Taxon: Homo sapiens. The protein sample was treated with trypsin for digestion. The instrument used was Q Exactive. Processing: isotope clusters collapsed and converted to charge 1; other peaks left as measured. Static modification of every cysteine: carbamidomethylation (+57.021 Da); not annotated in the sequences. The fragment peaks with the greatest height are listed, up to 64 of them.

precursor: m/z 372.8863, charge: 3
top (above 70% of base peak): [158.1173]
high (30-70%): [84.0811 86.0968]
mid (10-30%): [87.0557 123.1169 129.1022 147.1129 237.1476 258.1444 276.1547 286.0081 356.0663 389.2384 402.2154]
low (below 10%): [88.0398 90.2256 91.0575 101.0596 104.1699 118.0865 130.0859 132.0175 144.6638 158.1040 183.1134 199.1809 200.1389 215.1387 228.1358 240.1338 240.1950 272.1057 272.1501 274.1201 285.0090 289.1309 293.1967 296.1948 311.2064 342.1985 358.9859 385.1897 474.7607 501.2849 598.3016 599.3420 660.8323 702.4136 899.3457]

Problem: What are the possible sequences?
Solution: KCLVNLIEK
Posterior probability: 0.99

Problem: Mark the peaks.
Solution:
  147.1129 y1
  276.1547 y2
  389.2384 y3
  289.1309 b2
  402.2154 b3
  501.2849 b4
  129.1022 y1-H2O
  130.0859 y1-NH3
  258.1444 y2-H2O
  599.3420 y5-NH3
  272.1057 b2-NH3
  385.1897 b3-NH3
  598.3016 b5-NH3
  84.0811 imm(K-NH3)
  86.0968 imm(L/I)
  87.0557 imm(N)